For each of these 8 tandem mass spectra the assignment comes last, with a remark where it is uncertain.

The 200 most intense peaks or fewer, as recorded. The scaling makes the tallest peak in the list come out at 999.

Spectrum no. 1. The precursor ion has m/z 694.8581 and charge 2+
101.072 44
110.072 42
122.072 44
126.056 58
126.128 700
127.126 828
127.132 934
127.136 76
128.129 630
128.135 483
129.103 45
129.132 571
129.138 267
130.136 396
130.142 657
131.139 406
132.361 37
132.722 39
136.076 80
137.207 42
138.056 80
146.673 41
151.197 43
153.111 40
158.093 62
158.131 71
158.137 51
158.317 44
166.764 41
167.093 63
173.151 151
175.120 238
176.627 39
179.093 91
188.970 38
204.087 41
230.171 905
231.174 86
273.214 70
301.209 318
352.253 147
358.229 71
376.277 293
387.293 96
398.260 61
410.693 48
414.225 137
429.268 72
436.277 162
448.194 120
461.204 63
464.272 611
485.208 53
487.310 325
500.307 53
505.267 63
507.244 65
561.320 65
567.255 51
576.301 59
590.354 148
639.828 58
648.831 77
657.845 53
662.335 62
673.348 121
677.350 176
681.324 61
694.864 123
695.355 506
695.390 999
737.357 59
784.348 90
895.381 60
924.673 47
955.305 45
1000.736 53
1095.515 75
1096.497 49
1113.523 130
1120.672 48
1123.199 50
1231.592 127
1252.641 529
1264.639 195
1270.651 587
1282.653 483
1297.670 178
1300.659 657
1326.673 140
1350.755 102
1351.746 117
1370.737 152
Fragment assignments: none
Peptide: no confident match
Observed mass: 1387.702 Da

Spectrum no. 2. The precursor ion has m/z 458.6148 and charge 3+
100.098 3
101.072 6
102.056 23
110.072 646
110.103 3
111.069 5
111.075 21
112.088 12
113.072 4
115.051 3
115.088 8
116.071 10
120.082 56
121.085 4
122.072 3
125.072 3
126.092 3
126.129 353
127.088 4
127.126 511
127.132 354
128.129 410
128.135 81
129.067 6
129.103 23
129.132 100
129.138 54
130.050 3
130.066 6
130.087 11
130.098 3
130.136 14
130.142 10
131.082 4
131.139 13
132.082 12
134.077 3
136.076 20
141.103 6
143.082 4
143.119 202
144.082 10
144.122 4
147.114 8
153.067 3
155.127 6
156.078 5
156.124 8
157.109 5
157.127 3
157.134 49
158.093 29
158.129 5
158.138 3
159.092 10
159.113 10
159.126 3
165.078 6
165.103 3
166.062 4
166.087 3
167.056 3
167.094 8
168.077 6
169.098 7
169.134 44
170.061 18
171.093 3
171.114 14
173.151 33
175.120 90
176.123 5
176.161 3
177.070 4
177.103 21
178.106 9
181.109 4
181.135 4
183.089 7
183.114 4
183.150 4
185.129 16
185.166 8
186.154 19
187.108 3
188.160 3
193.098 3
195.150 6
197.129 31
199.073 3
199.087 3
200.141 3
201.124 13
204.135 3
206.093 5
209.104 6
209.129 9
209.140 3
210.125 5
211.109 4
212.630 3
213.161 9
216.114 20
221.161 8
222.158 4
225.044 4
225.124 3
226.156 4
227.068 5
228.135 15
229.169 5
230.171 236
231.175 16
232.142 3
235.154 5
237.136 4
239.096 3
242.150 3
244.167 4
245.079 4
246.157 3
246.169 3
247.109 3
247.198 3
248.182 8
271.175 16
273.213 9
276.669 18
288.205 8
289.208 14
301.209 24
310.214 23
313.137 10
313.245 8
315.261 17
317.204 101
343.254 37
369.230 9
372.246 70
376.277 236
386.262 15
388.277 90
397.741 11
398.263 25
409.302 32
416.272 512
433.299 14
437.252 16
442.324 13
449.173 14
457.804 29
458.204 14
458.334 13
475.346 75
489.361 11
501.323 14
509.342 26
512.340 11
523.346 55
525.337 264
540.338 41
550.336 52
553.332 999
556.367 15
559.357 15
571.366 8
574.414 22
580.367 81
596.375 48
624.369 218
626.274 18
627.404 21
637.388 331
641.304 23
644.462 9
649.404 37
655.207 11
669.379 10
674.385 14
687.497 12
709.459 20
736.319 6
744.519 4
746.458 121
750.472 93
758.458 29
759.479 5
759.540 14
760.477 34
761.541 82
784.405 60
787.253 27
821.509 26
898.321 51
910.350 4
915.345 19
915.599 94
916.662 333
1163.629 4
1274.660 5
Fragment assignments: none
Peptide: no reliable match
Observed mass: 1372.823 Da

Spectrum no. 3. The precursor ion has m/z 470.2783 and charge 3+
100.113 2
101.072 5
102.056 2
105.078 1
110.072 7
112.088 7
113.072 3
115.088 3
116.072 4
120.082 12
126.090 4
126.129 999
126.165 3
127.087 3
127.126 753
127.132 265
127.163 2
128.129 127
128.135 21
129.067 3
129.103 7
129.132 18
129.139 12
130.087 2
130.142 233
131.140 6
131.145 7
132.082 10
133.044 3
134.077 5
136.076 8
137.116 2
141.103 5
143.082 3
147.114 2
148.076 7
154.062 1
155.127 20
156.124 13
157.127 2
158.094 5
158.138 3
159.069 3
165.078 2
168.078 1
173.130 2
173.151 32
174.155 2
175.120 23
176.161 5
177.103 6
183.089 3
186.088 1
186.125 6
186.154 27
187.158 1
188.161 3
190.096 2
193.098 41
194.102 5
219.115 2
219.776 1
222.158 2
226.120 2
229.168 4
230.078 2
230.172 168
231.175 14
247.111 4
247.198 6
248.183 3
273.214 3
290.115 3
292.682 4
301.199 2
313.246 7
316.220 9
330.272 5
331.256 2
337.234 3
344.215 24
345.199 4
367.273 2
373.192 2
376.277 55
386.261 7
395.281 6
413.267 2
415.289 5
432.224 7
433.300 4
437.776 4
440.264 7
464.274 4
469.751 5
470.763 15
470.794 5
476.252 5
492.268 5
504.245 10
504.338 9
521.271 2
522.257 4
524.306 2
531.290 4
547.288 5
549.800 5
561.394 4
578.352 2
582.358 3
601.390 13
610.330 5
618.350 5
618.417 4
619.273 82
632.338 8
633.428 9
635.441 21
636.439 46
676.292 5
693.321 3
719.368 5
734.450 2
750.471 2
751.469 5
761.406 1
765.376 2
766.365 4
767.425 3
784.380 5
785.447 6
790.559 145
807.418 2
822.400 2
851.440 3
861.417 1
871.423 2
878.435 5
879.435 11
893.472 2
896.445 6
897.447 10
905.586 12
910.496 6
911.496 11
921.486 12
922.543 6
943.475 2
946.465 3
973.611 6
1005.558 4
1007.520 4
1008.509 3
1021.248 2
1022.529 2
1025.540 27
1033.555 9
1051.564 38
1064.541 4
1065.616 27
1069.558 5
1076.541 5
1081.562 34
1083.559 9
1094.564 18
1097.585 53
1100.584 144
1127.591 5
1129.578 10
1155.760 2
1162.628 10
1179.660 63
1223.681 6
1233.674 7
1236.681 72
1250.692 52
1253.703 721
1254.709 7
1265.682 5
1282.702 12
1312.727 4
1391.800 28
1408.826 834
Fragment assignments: none
Peptide: unidentified
Observed mass: 1407.813 Da

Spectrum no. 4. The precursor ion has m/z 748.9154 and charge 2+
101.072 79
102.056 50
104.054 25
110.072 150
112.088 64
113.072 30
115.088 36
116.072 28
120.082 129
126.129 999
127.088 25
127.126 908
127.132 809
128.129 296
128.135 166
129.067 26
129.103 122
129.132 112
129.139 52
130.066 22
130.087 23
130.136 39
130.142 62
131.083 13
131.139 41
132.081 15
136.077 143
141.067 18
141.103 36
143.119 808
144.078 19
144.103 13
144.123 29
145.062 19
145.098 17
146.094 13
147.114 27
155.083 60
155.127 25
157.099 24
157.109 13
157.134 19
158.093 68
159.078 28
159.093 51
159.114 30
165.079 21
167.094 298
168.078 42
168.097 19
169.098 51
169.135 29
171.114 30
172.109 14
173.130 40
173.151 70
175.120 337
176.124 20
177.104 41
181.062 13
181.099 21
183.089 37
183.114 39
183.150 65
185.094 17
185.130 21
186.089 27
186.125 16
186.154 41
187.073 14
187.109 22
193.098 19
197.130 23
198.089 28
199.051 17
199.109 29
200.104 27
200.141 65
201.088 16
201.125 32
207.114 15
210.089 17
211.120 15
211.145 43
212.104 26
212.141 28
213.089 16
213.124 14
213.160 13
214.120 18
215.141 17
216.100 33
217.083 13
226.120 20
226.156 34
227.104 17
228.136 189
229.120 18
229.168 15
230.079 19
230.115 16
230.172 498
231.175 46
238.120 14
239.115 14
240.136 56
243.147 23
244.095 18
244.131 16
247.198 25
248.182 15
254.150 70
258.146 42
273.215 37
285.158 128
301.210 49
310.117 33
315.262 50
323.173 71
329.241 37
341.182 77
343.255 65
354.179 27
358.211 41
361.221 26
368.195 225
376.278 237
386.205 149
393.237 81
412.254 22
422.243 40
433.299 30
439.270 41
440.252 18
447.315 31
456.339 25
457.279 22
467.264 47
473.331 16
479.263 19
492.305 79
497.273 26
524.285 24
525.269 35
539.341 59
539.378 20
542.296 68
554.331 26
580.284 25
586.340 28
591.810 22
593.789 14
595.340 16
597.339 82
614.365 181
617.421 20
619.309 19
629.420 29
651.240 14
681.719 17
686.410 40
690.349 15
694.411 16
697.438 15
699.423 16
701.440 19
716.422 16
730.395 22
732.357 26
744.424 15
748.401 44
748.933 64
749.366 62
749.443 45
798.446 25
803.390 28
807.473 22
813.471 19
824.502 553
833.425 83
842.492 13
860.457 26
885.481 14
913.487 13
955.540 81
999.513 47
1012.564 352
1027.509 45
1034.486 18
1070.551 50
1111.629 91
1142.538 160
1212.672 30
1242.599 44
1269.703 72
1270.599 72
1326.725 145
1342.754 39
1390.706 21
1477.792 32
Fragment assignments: none
Peptide: unidentified
Observed mass: 1495.816 Da

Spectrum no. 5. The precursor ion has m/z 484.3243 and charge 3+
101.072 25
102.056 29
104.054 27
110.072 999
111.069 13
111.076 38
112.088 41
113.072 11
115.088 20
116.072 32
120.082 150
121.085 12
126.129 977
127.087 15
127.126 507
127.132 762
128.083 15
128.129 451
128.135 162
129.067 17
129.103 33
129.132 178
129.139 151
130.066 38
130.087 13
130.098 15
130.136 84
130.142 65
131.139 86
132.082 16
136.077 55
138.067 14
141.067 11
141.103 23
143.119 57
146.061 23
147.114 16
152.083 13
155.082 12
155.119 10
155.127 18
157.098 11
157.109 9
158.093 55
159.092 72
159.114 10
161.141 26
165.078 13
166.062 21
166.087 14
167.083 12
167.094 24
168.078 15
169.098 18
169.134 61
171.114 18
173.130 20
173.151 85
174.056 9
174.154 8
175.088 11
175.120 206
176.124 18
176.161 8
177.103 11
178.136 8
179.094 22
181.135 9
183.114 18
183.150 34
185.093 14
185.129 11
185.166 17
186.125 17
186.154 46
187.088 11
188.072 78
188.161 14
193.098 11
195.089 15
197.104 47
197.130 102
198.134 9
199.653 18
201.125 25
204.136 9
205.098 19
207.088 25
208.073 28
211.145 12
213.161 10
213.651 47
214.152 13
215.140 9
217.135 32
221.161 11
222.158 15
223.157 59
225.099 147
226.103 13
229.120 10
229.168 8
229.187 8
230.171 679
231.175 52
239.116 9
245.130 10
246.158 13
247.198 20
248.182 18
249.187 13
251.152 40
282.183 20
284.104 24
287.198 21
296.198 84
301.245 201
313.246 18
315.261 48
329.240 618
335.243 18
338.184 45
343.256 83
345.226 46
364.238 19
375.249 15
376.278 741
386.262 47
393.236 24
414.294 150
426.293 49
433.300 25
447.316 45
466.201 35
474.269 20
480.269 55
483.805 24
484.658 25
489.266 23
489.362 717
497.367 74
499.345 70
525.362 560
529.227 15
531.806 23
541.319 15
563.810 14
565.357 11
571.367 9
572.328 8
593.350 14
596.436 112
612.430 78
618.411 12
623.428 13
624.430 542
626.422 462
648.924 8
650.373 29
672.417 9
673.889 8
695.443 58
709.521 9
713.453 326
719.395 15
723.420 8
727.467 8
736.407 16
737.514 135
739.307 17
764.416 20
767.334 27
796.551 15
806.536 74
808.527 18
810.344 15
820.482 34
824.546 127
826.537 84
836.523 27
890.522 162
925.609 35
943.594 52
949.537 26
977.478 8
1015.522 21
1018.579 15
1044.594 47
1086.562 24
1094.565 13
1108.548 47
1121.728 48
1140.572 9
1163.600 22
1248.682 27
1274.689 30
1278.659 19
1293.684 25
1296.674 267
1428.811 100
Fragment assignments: none
Peptide: none found
Observed mass: 1449.951 Da

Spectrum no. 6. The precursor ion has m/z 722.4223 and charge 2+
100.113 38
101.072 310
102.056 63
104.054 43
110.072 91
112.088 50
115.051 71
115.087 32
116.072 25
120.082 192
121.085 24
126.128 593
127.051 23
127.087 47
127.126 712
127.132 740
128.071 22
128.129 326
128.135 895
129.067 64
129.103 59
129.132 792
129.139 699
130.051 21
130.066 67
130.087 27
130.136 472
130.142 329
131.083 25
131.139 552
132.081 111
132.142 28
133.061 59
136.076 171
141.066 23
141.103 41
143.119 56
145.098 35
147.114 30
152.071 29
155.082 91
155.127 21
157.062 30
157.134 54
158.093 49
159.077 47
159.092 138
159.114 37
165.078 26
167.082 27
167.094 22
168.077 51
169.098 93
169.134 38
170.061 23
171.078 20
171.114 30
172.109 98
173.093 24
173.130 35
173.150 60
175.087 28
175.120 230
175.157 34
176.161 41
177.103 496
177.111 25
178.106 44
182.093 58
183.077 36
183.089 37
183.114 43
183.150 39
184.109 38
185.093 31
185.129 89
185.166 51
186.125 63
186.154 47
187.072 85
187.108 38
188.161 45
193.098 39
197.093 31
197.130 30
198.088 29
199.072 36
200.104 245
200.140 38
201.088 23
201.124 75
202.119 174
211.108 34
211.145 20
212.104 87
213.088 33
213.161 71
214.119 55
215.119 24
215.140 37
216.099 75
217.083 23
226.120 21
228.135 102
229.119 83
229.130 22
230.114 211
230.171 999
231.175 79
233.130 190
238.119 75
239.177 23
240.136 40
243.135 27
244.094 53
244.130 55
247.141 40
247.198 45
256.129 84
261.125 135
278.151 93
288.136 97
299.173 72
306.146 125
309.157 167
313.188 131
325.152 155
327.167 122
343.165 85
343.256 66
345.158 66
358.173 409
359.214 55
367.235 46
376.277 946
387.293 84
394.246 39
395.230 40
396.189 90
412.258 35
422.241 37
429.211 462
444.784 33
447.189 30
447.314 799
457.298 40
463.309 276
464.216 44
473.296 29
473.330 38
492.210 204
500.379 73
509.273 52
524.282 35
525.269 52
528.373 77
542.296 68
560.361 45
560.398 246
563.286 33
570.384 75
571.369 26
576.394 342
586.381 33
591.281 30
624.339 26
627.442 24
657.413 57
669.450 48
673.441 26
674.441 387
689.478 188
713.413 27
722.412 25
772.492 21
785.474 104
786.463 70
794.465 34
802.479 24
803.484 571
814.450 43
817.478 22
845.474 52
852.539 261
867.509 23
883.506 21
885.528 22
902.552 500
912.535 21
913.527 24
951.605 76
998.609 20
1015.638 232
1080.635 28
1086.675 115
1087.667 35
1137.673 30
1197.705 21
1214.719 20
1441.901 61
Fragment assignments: none
Peptide: unassigned
Observed mass: 1442.830 Da

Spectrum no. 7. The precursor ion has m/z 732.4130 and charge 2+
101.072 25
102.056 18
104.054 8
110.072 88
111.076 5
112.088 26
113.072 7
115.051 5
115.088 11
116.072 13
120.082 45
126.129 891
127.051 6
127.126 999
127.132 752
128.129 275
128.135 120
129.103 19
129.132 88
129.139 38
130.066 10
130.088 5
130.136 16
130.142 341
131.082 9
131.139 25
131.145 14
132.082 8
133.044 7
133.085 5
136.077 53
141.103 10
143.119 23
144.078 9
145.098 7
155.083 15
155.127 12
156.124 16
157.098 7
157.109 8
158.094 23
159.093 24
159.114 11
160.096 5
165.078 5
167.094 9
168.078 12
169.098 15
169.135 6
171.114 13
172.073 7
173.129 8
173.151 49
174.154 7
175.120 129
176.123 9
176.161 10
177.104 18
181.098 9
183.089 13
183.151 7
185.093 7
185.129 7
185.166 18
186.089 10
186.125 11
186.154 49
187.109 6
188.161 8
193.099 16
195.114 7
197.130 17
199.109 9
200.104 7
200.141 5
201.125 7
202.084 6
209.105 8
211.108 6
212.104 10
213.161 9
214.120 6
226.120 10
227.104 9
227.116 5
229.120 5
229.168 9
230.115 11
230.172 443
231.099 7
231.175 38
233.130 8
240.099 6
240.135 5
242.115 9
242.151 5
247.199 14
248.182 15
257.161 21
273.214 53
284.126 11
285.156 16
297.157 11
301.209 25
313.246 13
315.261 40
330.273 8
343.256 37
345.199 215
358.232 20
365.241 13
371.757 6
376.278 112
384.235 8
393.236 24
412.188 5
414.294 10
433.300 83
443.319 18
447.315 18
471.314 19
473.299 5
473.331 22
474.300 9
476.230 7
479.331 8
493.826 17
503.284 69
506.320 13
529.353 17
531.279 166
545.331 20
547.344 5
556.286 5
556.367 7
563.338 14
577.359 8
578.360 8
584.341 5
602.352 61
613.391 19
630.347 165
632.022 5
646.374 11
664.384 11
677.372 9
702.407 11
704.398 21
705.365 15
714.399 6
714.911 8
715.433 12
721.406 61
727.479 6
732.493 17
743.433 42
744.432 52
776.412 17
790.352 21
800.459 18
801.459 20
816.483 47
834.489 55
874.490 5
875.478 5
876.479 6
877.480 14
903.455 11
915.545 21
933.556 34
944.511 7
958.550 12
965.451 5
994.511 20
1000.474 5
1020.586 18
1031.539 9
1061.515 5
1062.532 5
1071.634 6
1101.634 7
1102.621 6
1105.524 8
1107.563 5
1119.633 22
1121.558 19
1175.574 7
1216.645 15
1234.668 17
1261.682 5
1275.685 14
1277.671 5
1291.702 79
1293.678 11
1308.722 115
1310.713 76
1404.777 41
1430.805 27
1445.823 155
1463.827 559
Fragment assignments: none
Peptide: unidentified
Observed mass: 1462.811 Da

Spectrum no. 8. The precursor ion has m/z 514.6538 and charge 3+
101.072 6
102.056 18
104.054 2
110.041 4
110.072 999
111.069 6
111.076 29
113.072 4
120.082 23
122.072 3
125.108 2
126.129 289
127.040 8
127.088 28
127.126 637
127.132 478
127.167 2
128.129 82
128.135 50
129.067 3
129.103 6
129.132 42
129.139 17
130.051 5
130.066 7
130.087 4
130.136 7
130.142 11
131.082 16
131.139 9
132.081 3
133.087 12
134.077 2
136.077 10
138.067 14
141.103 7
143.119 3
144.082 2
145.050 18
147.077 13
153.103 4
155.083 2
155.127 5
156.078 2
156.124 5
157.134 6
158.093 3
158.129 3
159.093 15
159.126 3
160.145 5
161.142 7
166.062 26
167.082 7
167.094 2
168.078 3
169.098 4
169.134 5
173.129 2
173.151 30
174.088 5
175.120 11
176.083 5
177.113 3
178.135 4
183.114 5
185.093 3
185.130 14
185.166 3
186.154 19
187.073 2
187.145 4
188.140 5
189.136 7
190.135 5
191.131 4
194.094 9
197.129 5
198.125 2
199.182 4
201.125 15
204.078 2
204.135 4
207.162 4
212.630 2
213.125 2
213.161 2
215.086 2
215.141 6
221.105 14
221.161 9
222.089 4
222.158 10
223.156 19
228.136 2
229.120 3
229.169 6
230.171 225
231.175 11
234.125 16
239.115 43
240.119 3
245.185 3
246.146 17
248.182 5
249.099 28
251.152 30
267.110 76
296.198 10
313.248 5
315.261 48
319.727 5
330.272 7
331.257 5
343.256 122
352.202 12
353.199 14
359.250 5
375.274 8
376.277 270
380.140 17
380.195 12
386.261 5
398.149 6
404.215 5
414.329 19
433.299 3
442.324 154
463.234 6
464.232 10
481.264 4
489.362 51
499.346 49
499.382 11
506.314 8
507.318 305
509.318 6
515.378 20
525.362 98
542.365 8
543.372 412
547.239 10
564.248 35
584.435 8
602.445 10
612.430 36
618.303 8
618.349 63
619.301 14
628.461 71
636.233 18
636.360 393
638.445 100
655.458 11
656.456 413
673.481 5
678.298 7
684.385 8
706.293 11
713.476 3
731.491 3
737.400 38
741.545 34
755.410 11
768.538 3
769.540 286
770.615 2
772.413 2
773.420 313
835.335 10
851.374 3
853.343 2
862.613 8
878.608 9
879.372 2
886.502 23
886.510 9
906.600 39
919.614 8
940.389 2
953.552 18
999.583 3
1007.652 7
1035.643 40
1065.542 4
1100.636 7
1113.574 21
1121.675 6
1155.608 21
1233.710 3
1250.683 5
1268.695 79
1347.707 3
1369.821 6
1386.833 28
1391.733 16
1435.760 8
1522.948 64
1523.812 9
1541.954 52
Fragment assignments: none
Peptide: no reliable match
Observed mass: 1540.940 Da

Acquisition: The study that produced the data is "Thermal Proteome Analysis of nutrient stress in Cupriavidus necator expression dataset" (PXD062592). The sample was sourced from Cupriavidus necator H16. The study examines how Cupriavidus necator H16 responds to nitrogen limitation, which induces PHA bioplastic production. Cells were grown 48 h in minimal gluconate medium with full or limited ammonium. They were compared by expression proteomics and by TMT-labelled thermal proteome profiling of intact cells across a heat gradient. The peptides come from proteins digested with trypsin. Instrument = Q Exactive. Note that fragments of known charge are reported as if singly charged.